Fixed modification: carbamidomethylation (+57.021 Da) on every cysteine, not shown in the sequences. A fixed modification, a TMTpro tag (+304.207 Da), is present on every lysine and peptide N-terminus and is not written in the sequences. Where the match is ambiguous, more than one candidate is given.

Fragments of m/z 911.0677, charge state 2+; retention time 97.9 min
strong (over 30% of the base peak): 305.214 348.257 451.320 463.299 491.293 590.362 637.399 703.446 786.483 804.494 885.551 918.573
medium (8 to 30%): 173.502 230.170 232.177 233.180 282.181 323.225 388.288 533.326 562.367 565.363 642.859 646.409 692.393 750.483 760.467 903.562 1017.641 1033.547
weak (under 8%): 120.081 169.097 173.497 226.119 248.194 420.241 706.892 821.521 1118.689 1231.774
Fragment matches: 451.320 y1 +K | 637.399 y2 +W | 750.483 y3 +I | 821.521 y4 +A | 918.573 y5 +P | 1017.641 y6 +V | 1118.689 y7 +T | 1231.774 y8 +I | 491.293 b1 +W | 590.362 b2 +V | 703.446 b3 +I | 804.494 b4 +T | 903.562 b5 +V | 786.483 b4-18 | 885.551 b5-18 | 463.299 a1 | 562.367 a2 | 169.097 internal-PA | 282.181 internal-PAI | 305.214 tag ion
Best candidate: WVITVPAIWK
Est. probability: 90%
Runners-up: WVLTVPAIWK [5%]
Mods: only the fixed ones
Chemical formula: C78[13C]14H143N15[15N]4O18
Theoretical neutral mass: 1820.1210 Da
Mass error: -0.1 ppm
Observed mass: 1820.121 Da

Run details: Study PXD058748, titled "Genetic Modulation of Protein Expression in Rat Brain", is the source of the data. The sample under study is from Rattus norvegicus. Experimental condition: material: whole brain. Proteins were proteolysed with trypsin. MS/MS on Orbitrap Fusion, fragmentation by HCD.